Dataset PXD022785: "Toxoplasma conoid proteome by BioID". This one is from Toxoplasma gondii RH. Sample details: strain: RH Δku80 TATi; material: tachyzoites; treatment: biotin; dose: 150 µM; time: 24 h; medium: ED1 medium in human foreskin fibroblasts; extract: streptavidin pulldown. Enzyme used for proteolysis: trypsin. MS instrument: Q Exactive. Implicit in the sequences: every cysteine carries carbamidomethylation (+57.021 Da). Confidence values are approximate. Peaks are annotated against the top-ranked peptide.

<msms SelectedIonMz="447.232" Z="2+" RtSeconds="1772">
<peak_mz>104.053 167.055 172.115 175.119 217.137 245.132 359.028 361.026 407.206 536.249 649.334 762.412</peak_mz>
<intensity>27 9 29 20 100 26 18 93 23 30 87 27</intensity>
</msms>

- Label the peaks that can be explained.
  104.053 imm M
175.119 y1
217.137 a2
245.132 b2
407.206 y3
536.249 y4
649.334 y5
762.412 y6

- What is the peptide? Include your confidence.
  MLIETMR
ID confidence: very strong, 99%

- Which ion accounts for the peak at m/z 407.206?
  The ion at m/z 407.206 is y3, corresponding to the last 3 residues (TMR), charge 1+.

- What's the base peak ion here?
  That peak, m/z 217.137, is a2: the first 2 residues (ML), charge 1+, minus CO.